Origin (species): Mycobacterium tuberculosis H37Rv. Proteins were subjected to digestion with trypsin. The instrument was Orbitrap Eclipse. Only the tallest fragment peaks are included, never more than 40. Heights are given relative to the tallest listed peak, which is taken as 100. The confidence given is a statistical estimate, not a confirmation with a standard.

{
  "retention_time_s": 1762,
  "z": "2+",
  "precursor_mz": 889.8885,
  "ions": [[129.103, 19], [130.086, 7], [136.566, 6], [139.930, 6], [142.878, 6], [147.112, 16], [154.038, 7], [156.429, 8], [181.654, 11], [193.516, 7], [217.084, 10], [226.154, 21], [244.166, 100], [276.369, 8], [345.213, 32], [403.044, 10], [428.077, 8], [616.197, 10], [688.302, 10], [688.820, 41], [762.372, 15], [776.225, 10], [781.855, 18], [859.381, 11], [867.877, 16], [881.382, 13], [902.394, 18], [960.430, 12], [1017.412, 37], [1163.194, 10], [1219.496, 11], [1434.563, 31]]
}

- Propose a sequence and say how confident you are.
  TDADERVDDGTGSDTPK
Estimated confidence: near certain

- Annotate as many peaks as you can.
  147.112,y1+
244.166,y2+
345.213,y3+
762.372,y8+
688.820,y13++
781.855,y15++
217.084,b2+
688.302,b6+
902.394,b8+
1017.412,b9+
1434.563,b14+
129.103,y1-H2O+
130.086,y1-NH3+
226.154,y2-H2O+
859.381,y9-H2O+
881.382,precursor-NH3++

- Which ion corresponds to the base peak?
  Ion y2+ is the peak at m/z 244.166: the last 2 residues (PK), charge 1+.

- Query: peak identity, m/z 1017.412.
  What appears at m/z 1017.412 is b9+, namely the first 9 residues (TDADERVDD), charge 1+.